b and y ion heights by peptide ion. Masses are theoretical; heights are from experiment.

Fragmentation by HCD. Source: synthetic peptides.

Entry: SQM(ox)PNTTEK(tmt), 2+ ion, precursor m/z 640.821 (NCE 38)
mz 216.10 abund 620 b2, mz 363.13 abund 170 b3,
mz 376.28 abund 240 y1, mz 459.76 abund 140 y6 2+,
mz 505.32 abund 190 y2, mz 533.28 abund 110 y7 2+,
mz 606.37 abund 260 y3, mz 707.41 abund 220 y4,
mz 821.46 abund 120 y5, mz 918.51 abund 1000 y6,
mz 1065.54 abund 40 y7

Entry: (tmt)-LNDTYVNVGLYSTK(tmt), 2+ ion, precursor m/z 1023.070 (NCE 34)
mz 343.25 abund 350 b1, mz 376.28 abund 400 y1,
mz 457.30 abund 150 b2, mz 477.32 abund 250 y2,
mz 564.36 abund 500 y3, mz 572.32 abund 1000 b3,
mz 673.37 abund 250 b4, mz 727.42 abund 300 y4,
mz 836.44 abund 350 b5, mz 840.50 abund 100 y5,
mz 897.52 abund 450 y6, mz 935.50 abund 250 b6,
mz 996.59 abund 150 y7, mz 1049.55 abund 300 b7,
mz 1110.64 abund 250 y8, mz 1148.61 abund 150 b8,
mz 1205.64 abund 100 b9, mz 1209.70 abund 100 y9,
mz 1318.72 abund 50 b10, mz 1473.82 abund 100 y11

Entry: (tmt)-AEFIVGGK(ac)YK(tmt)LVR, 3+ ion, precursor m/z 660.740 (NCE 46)
mz 175.12 abund 620 y1, mz 274.19 abund 80 y2,
mz 301.21 abund 380 b1, mz 387.27 abund 110 y3,
mz 430.25 abund 1000 b2, mz 567.86 abund 10 y7 2+,
mz 577.32 abund 890 b3, mz 596.37 abund 30 y8 2+,
mz 645.91 abund 20 y9 2+, mz 690.40 abund 370 b4,
mz 702.45 abund 10 y10 2+, mz 744.53 abund 20 y4,
mz 789.47 abund 110 b5, mz 797.47 abund 30 b10 2+,
mz 846.49 abund 40 b6, mz 903.51 abund 40 b7,
mz 907.59 abund 30 y5, mz 1073.62 abund 30 b8,
mz 1134.72 abund 60 y7, mz 1191.74 abund 140 y8,
mz 1236.68 abund 20 b9, mz 1290.81 abund 90 y9,
mz 1403.89 abund 30 y10

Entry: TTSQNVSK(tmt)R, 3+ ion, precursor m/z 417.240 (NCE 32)
mz 175.12 abund 20 y1, mz 203.10 abund 70 b2,
mz 310.21 abund 50 y3 2+, mz 359.74 abund 30 y4 2+,
mz 416.76 abund 160 y5 2+, mz 480.79 abund 140 y6 2+,
mz 524.31 abund 1000 y7 2+, mz 574.83 abund 300 y8 2+,
mz 619.41 abund 10 y3, mz 832.52 abund 20 y5

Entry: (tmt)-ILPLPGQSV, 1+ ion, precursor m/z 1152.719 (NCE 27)
mz 343.25 abund 170 b1, mz 456.34 abund 660 b2,
mz 487.25 abund 500 y5, mz 553.39 abund 70 b3,
mz 600.34 abund 20 y6, mz 666.48 abund 1000 b4,
mz 697.39 abund 390 y7, mz 763.53 abund 10 b5,
mz 810.47 abund 210 y8, mz 820.55 abund 40 b6,
mz 948.61 abund 110 b7, mz 1035.64 abund 60 b8

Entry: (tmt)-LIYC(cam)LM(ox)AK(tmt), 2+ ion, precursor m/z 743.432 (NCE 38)
mz 343.25 abund 1000 b1, mz 376.28 abund 300 y1,
mz 447.31 abund 300 y2, mz 456.34 abund 610 b2,
mz 594.35 abund 40 y3, mz 619.40 abund 230 b3,
mz 707.43 abund 40 y4, mz 779.43 abund 190 b4,
mz 867.46 abund 30 y5, mz 892.52 abund 120 b5,
mz 1030.53 abund 40 y6, mz 1039.55 abund 20 b6,
mz 1143.61 abund 20 y7

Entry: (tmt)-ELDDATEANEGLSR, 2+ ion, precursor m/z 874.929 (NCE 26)
mz 359.21 abund 10 b1, mz 432.26 abund 10 y4,
mz 587.32 abund 20 b3, mz 702.35 abund 30 b4,
mz 874.44 abund 70 b6, mz 875.42 abund 1000 y8,
mz 1047.51 abund 20 y10, mz 1162.53 abund 20 y11

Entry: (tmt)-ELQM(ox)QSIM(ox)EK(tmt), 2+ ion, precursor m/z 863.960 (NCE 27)
mz 359.21 abund 1000 b1, mz 376.28 abund 1000 y1,
mz 472.30 abund 750 b2, mz 505.32 abund 312 y2,
mz 600.36 abund 625 b3, mz 652.35 abund 500 y3,
mz 684.86 abund 188 y9 2+, mz 747.39 abund 375 b4,
mz 765.44 abund 250 y4, mz 852.47 abund 438 y5,
mz 875.45 abund 375 b5, mz 962.48 abund 188 b6,
mz 980.53 abund 250 y6, mz 1075.57 abund 250 b7,
mz 1127.56 abund 250 y7, mz 1255.62 abund 188 y8,
mz 1351.64 abund 312 b9, mz 1368.71 abund 312 y9

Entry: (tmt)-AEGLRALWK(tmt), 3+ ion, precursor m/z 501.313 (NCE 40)
mz 301.21 abund 170 b1, mz 376.28 abund 1000 y1,
mz 378.73 abund 330 b5 2+, mz 414.25 abund 40 b6 2+,
mz 430.25 abund 260 b2, mz 451.79 abund 50 y5 2+,
mz 470.79 abund 50 b7 2+, mz 487.27 abund 500 b3,
mz 536.85 abund 340 y7 2+, mz 562.36 abund 930 y2,
mz 563.83 abund 50 b8 2+, mz 600.36 abund 300 b4,
mz 601.37 abund 170 y8 2+, mz 675.44 abund 380 y3,
mz 746.48 abund 330 y4, mz 756.46 abund 70 b5

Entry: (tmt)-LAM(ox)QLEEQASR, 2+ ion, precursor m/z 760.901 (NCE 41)
mz 175.12 abund 790 y1, mz 262.15 abund 180 y2,
mz 333.19 abund 160 y3, mz 343.25 abund 1000 b1,
mz 414.29 abund 760 b2, mz 461.25 abund 540 y4,
mz 561.33 abund 130 b3, mz 590.29 abund 480 y5,
mz 689.39 abund 160 b4, mz 719.33 abund 120 y6,
mz 802.47 abund 50 b5, mz 832.42 abund 200 y7,
mz 960.47 abund 200 y8

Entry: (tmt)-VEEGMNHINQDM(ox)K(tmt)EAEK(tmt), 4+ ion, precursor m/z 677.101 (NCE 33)
mz 329.24 abund 130 b1, mz 376.28 abund 160 y1,
mz 458.28 abund 150 b2, mz 505.32 abund 80 y2,
mz 513.75 abund 260 b7 2+, mz 531.83 abund 70 y5 2+,
mz 570.29 abund 40 b8 2+, mz 576.36 abund 130 y3,
mz 587.32 abund 180 b3, mz 605.35 abund 30 y6 2+,
mz 606.33 abund 10 y11 3+, mz 627.31 abund 60 b9 2+,
mz 644.35 abund 380 b4, mz 662.86 abund 20 y7 2+,
mz 691.34 abund 20 b10 2+, mz 705.40 abund 100 y4,
mz 726.89 abund 20 y8 2+, mz 748.85 abund 20 b11 2+,
mz 775.39 abund 410 b5, mz 783.91 abund 80 y9 2+,
mz 840.46 abund 30 y10 2+, mz 889.43 abund 1000 b6,
mz 1026.49 abund 70 b7, mz 1139.57 abund 10 b8

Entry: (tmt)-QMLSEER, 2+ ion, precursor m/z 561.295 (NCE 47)
mz 175.12 abund 1000 y1, mz 304.16 abund 610 y2,
mz 358.23 abund 760 b1, mz 489.27 abund 610 b2,
mz 520.24 abund 80 y4, mz 602.35 abund 320 b3,
mz 633.32 abund 60 y5, mz 689.39 abund 230 b4,
mz 764.36 abund 110 y6, mz 818.43 abund 70 b5

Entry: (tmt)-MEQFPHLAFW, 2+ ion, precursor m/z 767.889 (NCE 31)
mz 205.10 abund 40 y1, mz 352.17 abund 70 y2,
mz 361.21 abund 20 b1, mz 490.25 abund 40 b2,
mz 500.25 abund 1000 b6 2+, mz 556.79 abund 430 b7 2+,
mz 592.31 abund 600 b8 2+, mz 618.31 abund 220 b3,
mz 665.84 abund 130 b9 2+, mz 673.35 abund 10 y5,
mz 765.38 abund 660 b4, mz 770.40 abund 40 y6,
mz 862.43 abund 40 b5, mz 999.49 abund 110 b6,
mz 1112.58 abund 10 b7, mz 1183.61 abund 10 b8